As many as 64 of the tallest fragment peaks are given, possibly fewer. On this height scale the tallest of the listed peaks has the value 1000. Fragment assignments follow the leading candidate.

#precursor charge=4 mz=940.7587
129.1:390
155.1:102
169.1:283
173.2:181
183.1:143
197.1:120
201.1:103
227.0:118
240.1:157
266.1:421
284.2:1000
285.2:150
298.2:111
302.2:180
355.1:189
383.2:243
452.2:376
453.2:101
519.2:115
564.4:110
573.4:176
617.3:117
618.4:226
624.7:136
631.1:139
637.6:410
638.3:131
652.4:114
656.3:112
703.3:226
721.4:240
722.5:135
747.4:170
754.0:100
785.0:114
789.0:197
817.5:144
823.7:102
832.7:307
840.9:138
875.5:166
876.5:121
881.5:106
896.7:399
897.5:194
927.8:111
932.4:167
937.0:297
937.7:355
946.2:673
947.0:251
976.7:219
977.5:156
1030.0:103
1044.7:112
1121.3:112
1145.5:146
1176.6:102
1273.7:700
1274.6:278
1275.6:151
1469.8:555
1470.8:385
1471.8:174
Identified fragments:
| m/z | ion |
|---|---|
| 519.2 | y5 |
| 618.4 | y6 +V |
| 747.4 | y7 +E |
| 875.5 | y8 +Q |
| 976.7 | y9 +T |
| 1176.6 | y11 +AE |
| 1273.7 | y12 +P |
| 637.6 | y12++ |
| 1469.8 | y14 +PV |
| 785.0 | y15++ +V |
| 201.1 | b2 +VT |
| 302.2 | b3 +T |
| 183.1 | b2-H2O |
| 284.2 | b3-H2O |
| 383.2 | b4-H2O |
| 173.2 | a2 |
| 977.5 | y9 iso1 |
| 1274.6 | y12 iso1 |
| 1470.8 | y14 iso1 |
What it could be:
  VTTVPPEKPATPQKASATTASKVPVPAETQEVAVSSR (confidence 90%)
Modifications: none; Elemental formula: C163H275N45O56; Calculated mass: 3759.0054 Da; Error: +0.1 ppm; Backbone bonds with an ion: 11 of 36; Protein: Nascent polypeptide-associated complex subunit alpha, muscle-specific form (Naca, P70670); Measured neutral mass: 3759.006 Da; Order not fixed by the main ion series: V1-T2, V4-K22, P24-V25, A27-E28, A33-R37

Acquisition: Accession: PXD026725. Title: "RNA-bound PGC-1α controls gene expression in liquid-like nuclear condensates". The sample analysed here came from Mus musculus. The study asks how the C-terminal domain of the transcriptional coactivator PGC-1α binds RNA and assembles protein complexes in muscle cells. Recombinant His-tagged PGC-1α CTD was used to pull down interacting proteins from C2C12 myotube nuclear extracts, with or without RNase treatment, against no-bait controls; TMT proteomics was also performed. For digestion, trypsin was used. Fragment tolerance: 0.5 m/z.